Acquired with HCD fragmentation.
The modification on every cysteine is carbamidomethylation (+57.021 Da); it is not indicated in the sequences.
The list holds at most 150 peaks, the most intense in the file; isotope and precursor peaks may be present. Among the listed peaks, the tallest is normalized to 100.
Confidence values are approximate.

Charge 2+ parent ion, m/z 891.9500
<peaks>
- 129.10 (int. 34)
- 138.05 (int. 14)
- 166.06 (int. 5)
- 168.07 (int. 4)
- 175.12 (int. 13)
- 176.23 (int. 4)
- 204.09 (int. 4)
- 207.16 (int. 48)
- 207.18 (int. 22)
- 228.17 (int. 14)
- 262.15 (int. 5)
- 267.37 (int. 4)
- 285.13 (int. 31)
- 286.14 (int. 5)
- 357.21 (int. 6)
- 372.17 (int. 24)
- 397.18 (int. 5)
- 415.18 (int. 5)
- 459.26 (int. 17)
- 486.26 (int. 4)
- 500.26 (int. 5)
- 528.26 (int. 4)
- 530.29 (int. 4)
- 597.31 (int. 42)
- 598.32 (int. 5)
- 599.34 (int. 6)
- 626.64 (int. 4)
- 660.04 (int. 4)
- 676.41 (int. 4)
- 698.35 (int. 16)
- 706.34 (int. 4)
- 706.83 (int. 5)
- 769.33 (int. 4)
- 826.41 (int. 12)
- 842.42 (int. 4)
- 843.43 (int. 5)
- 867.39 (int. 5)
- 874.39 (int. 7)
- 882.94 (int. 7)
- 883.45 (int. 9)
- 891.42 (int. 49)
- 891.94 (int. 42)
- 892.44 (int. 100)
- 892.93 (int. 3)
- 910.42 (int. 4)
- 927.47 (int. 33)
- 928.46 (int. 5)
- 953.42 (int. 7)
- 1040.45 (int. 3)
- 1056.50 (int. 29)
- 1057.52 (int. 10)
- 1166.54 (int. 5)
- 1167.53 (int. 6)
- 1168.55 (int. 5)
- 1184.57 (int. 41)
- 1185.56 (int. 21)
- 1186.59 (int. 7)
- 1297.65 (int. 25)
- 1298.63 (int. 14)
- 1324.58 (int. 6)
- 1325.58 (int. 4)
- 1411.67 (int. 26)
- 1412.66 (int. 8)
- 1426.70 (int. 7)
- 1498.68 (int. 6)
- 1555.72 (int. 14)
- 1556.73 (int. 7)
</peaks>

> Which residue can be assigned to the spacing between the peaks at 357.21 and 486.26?
gap=129.05; residue=glutamate (E); residue mass=129.04

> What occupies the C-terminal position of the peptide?
Arginine, written R.

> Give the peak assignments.
y1 +R 175.12 | y2 +S 262.15 | y4 +TH 500.26 | y5 +P 597.31 | y6 +T 698.35 | y7 +Q 826.41 | y8 +T 927.47 | y9 +E 1056.50 | y10 +Q 1184.57 | y11 +I 1297.65 | y12 +E 1426.70 | y13 +E 1555.72 | y14^2 +K 842.42 | b2 +VK 228.17 | b3 +E 357.21 | b4 +E 486.26 | b5 +I 599.34 | b10 1186.59 | y10-H2O 1166.54 | y10-NH3 1167.53 | parent-H2O^2 882.94 | parent-NH3^2 883.45 | y5 13C 598.32 | y8 13C 928.46 | y13 13C 1556.73

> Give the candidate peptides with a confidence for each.
VKEEIQETQTPTHSR
Est. probability: 0.99